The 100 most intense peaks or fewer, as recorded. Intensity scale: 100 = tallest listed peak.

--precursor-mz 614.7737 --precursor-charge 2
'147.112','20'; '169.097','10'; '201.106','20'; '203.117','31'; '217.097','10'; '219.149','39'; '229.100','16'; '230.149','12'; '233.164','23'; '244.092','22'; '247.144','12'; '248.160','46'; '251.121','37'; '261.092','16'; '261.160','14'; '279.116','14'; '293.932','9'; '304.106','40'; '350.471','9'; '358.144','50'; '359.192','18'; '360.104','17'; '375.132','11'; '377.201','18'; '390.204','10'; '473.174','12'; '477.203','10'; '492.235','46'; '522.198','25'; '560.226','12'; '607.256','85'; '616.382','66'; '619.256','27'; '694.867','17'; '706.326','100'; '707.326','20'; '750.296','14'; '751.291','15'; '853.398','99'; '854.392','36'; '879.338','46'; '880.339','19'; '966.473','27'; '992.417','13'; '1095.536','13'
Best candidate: M[+15.9949]EVFVDDETK 99%
Modified residues: oxidation on M1
Formula: C52H81N11O21S
Explained intensity: 47%
Protein: Spliceosome RNA helicase DDX39B (DDX39A, Q5E970)
Residues: 246-255
Cleavage: one end was not made by the enzyme
Residues whose order the peaks leave open: M1-V3
Peak identities:
- 147.112: y1
- 219.149: int. VF-CO
- 230.149: y2-H2O
- 247.144: int. VF
- 248.160: y2
- 358.144: b3-H2O
- 359.192: y3-H2O
- 360.104: int. DDE
- 377.201: y3
- 492.235: y4
- 607.256: y5
- 706.326: y6
- 707.326: y6 M+1
- 853.398: y7

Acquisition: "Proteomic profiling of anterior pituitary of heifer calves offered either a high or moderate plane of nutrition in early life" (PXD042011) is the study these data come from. The sample was taken from Bos taurus. The sample: material: anterior pituitary; treatment: high plane of nutrition; time: 21 weeks of age. Protease: trypsin. Mass spectrometer: Q Exactive HF. Fragmentation method: HCD.